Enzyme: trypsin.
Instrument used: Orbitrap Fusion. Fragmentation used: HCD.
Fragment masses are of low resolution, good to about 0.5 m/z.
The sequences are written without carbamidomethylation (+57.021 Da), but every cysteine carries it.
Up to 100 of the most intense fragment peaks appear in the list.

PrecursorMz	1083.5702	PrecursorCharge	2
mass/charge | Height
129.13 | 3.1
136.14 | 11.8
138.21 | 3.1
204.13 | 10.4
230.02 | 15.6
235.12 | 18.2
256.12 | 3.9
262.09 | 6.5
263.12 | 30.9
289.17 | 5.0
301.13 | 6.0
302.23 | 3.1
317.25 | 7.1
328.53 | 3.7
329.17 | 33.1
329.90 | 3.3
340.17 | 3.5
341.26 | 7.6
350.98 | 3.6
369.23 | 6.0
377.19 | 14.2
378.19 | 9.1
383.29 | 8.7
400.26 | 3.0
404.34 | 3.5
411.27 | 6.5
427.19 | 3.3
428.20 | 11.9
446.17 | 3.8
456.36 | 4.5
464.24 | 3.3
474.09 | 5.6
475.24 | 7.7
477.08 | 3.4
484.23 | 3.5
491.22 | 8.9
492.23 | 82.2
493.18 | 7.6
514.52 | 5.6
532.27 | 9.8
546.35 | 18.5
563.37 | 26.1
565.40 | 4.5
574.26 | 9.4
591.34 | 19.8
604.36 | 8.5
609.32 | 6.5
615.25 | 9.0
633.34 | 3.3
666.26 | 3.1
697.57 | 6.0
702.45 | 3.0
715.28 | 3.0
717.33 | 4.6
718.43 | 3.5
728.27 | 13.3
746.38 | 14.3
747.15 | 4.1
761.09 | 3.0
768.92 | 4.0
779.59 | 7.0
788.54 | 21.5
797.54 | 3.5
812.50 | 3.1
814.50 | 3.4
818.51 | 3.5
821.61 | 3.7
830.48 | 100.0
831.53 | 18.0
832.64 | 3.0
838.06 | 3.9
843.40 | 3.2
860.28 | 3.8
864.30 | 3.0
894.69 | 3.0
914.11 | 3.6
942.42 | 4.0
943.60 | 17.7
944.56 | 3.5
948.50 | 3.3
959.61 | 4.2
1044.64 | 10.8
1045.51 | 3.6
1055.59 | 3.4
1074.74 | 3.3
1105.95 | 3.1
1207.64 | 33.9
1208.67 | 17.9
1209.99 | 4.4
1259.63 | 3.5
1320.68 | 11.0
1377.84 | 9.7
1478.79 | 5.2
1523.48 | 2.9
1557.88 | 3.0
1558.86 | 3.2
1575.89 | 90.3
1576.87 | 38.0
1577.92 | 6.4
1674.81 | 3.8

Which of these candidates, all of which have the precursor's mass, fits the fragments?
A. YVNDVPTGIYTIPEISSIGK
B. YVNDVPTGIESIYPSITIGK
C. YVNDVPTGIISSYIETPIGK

Candidate A.

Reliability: 99%
Peak annotations: 129.13 = y1-H2O, 204.13 = y2, 235.12 = a2, 263.12 = b2, 317.25 = y3, 377.19 = b3, 404.34 = y4, 464.24 = a4, 475.24 = b4-NH3, 491.22 = y5, 492.23 = b4, 493.18 = b4 iso1, 563.37 = a5, 574.26 = b5-NH3, 591.34 = b5, 604.36 = y6, 788.54 = y15++, 812.50 = y8-H2O, 818.51 = a8, 830.48 = y8, 831.53 = y8 iso1, 838.06 = y16++, 942.42 = b9-NH3, 943.60 = y9, 944.56 = y9 iso1, 959.61 = b9, 1044.64 = y10, 1045.51 = y10 iso1, 1074.74 = parent-H2O++, 1207.64 = y11, 1208.67 = y11 iso1, 1320.68 = y12, 1377.84 = y13, 1478.79 = y14, 1557.88 = y15-H2O, 1558.86 = y15-NH3, 1575.89 = y15, 1576.87 = y15 iso1